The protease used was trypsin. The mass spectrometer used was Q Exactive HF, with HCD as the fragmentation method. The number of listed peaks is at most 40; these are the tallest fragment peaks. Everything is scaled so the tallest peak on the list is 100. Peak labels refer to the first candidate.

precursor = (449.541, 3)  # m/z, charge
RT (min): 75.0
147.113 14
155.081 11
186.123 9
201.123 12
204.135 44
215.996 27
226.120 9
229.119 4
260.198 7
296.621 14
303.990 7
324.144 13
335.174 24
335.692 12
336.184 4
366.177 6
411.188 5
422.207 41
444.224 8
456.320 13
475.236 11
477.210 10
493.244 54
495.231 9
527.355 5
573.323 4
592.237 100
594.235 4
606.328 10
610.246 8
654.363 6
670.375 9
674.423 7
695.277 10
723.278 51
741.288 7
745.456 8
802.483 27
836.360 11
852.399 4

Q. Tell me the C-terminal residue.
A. K (lysine).

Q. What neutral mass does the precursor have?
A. 1345.601 Da, where the mass equals 3 times (m/z − 1.00728).

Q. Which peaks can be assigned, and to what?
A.
y1 147.113
y2 204.135
y3 335.174
y4 422.207
y5 493.244
y6 606.328
y8 852.399
y9++ 495.231
b5 610.246
b6 741.288
y2-H2O 186.123
y5-H2O 475.236
b4-H2O 477.210
b5-H2O 592.237
b5-H2O++ 296.621
b6-H2O 723.278
b7-H2O 836.360
internal-DL-CO 201.123
internal-DL 229.119
internal-DLH 366.177

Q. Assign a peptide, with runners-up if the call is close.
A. EDLHDMLASMGK
Reliability: confident, 99%

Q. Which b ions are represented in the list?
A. b5 and b6.

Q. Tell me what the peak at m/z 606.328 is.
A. Peak m/z 606.328 -> y6: the last 6 residues (LASMGK), charge 1+.